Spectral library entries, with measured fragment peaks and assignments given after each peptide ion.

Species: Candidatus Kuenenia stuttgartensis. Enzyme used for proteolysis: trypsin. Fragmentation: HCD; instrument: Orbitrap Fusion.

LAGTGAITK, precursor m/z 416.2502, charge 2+
120.082   0.20, 129.103   1.00 y1-H2O, 130.087   0.54 y1-NH3, 130.409   0.08, 138.685   0.08, 142.123   0.10,
143.119   0.15, 147.114   0.50 y1, 147.779   0.07, 157.134   0.61 a2, 158.093   0.08, 170.061   0.09,
173.129   0.08, 173.472   0.11, 175.120   0.44, 176.021   0.11, 178.054   0.49, 183.114   0.08,
185.130   0.26 b2, 185.166   0.08, 187.145   0.17, 197.130   0.11, 200.110   0.10, 200.140   0.10,
201.124   0.24, 210.026   0.19, 215.140   0.18, 221.130   0.12, 226.120   0.08, 227.104   0.08,
230.151   0.09 y2-H2O, 235.628   0.09, 246.183   0.09, 248.162   0.28 y2, 262.152   0.12, 268.440   0.07,
287.136   0.20 internal-AGTG, 309.163   0.09, 318.125   0.22, 322.007   0.08, 340.163   0.08, 358.174   0.08,
361.247   0.14 y3, 375.237   0.15, 382.211   0.07 b5-H2O, 399.212   0.16, 431.209   0.17, 453.248   0.09 b6-H2O,
470.249   0.34, 488.321   0.26, 489.306   0.13 y5, 557.290   0.11, 568.259   0.08, 585.284   0.61,
587.391   0.45, 617.319   0.51, 629.366   0.08 y7-H2O, 644.303   0.09, 647.376   0.51 y7, 656.358   0.44,
684.353   0.10, 702.418   0.79, 718.367   0.22, 718.413   0.41 y8
Probability correct: 0.99

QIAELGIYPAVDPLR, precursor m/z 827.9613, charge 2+
123.244   0.03, 130.676   0.03, 130.828   0.03, 139.121   0.03, 148.135   0.03, 148.217   0.03,
148.246   0.03, 158.107   0.03, 158.172   0.04, 158.191   0.03, 158.294   0.03, 169.270   0.03,
169.291   0.03, 169.400   0.03, 173.473   0.11, 178.054   0.04, 181.572   0.03, 181.596   0.03,
181.690   0.03, 181.723   0.03, 195.299   0.03, 195.434   0.04, 201.088   0.33 internal-AE, 210.469   0.03,
210.614   0.04, 210.724   0.03, 210.756   0.03, 227.640   0.03, 227.795   0.03, 227.803   0.03,
227.954   0.03, 247.177   0.03, 268.167   0.08 internal-PAV, 269.142   0.03, 284.198   0.03 internal-LGI, 296.162   0.23 b3-NH3,
300.157   0.06 internal-ELG, 314.173   0.07 internal-IAE, 323.067   0.03, 355.909   0.03, 356.183   0.03, 371.194   0.08 internal-AELG,
384.226   0.04 y7++, 385.258   0.45 y3, 394.345   0.03, 397.210   0.04, 425.205   0.47 b4-NH3, 439.360   0.03,
465.758   0.03 y8++, 492.284   0.12, 500.285   0.09 y4, 510.295   0.04, 520.279   0.09, 538.290   0.23 b5-NH3,
577.301   0.04, 595.311   0.62 b6-NH3, 670.391   0.05 y6, 680.402   0.03, 708.395   0.09 b7-NH3, 767.445   0.92 y7,
930.509   1.00 y8, 1043.593   0.19 y9, 1100.614   0.68 y10, 1213.699   0.16 y11
Probability correct: 0.99

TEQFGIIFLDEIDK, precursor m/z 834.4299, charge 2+
122.905   0.17, 122.920   0.15, 122.959   0.15, 122.963   0.15, 122.973   0.16, 123.077   0.16,
130.466   0.18, 130.524   0.18, 130.540   0.15, 130.608   0.15, 138.745   0.16, 138.806   0.16,
138.843   0.15, 138.944   0.17, 147.845   0.15, 147.921   0.15, 148.008   0.15, 148.053   0.16,
157.860   0.17, 158.094   0.14, 160.044   0.20, 168.920   0.15, 168.933   0.17, 169.186   0.15,
173.469   0.27, 173.474   0.32, 176.021   0.20, 178.054   1.00, 181.362   0.16, 194.890   0.17,
195.042   0.15, 195.175   0.14, 195.182   0.16, 203.104   0.25 a2, 210.026   0.79, 210.268   0.16,
210.336   0.14, 210.458   0.15, 210.486   0.18, 210.602   0.14, 227.391   0.17, 227.419   0.16,
227.633   0.16, 227.641   0.14, 227.665   0.15, 231.099   0.24 b2, 246.757   0.15, 247.008   0.16,
262.058   0.18, 268.779   0.16, 269.022   0.15, 322.397   0.15, 322.410   0.14, 358.174   0.16,
359.158   0.33 b3, 393.815   0.15, 619.296   0.17 y5, 732.381   0.18 y6, 879.450   0.51 y7, 987.675   0.14,
992.534   0.69 y8, 1105.620   0.22 y9, 1162.641   0.53 y10, 1309.709   0.40 y11
Probability correct: 0.99

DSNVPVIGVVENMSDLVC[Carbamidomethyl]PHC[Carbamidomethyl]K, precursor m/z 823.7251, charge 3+
134.994   0.11, 158.533   0.07, 160.044   0.10, 169.134   0.20, 169.655   0.06, 173.473   0.12,
178.054   0.45, 186.125   0.09, 192.016   0.11, 197.130   0.35, 203.067   0.12 b2, 210.027   1.00,
211.076   0.07, 212.042   0.06, 228.300   0.07, 243.135   0.09, 246.081   0.16, 270.183   0.07 internal-VIG,
276.020   0.22, 284.162   0.13, 289.116   0.09 a3, 294.030   0.08, 299.100   0.24 b3-H2O, 307.145   0.12 y2,
310.214   0.14 internal-PVI, 317.111   0.66 b3, 356.685   0.06, 367.236   0.23 internal-PVIG, 371.158   0.14, 388.185   0.27 a4,
416.180   0.26 b4, 431.216   0.16, 438.310   0.10, 444.205   0.12 y3, 466.304   0.27 internal-PVIGV, 541.258   0.45 y4,
565.374   0.13 internal-PVIGVV, 647.302   0.08, 694.416   0.07, 701.289   0.31 y5, 760.387   0.10, 761.391   0.10,
789.007   0.37, 800.359   0.13 y6, 872.898   0.08 y15++, 874.476   0.07, 913.444   0.13 y7, 929.441   0.12 y16++,
933.505   0.06, 988.499   0.10, 989.502   0.21, 1027.502   0.47 y18++, 1101.584   0.13, 1102.587   0.27,
1115.503   0.23 y9, 1119.606   0.07, 1141.562   0.07, 1215.671   0.14, 1246.544   0.11 y10, 1248.650   0.07,
1360.586   0.16 y11, 1489.631   0.19 y12, 1588.698   0.21 y13, 1744.789   0.09 y15
Probability correct: 0.99

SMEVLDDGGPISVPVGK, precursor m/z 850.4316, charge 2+
122.424   0.02, 129.956   0.03, 136.076   0.02, 138.205   0.03, 143.082   0.06, 147.266   0.03,
157.248   0.02, 160.043   0.03, 168.279   0.02, 169.134   0.03 internal-VP-CO, 173.471   0.03, 176.021   0.03,
178.054   0.23, 183.114   0.02 internal-IS-H2O, 183.150   0.04, 186.125   0.02 y2-H2O, 191.086   0.14 a2, 197.130   0.03 internal-VP,
201.124   0.04 internal-IS, 204.135   0.18 y2, 210.026   0.11, 219.081   0.21 b2, 229.119   0.05 internal-EV, 251.104   0.02,
254.151   0.02 internal-PVG, 260.042   0.02, 261.092   0.02 internal-ME, 262.058   0.02, 272.162   0.02, 303.204   0.04 y3,
348.124   0.42 b3, 360.160   0.02 internal-MEV, 382.247   0.05 y4-H2O, 400.257   1.00 y4, 412.221   0.02, 419.198   0.05 a4,
429.182   0.02 b4-H2O, 447.193   0.17 b4, 461.209   0.02, 499.326   0.09 y5, 516.214   0.02, 527.249   0.02,
555.244   0.02, 560.278   0.03 b5, 586.359   0.12 y6, 626.281   0.02, 644.328   0.04, 668.328   0.03,
723.334   0.04, 796.496   0.10 y8, 836.421   0.03, 853.518   0.06 y9, 854.429   0.02, 886.364   0.03 b9-H2O,
904.376   0.03 b9, 910.540   0.14 y10, 976.464   0.03, 1025.568   0.12 y11, 1089.545   0.02, 1140.594   0.28 y12,
1190.597   0.02, 1253.679   0.21 y13, 1287.648   0.07, 1352.747   0.05 y14
Probability correct: 0.99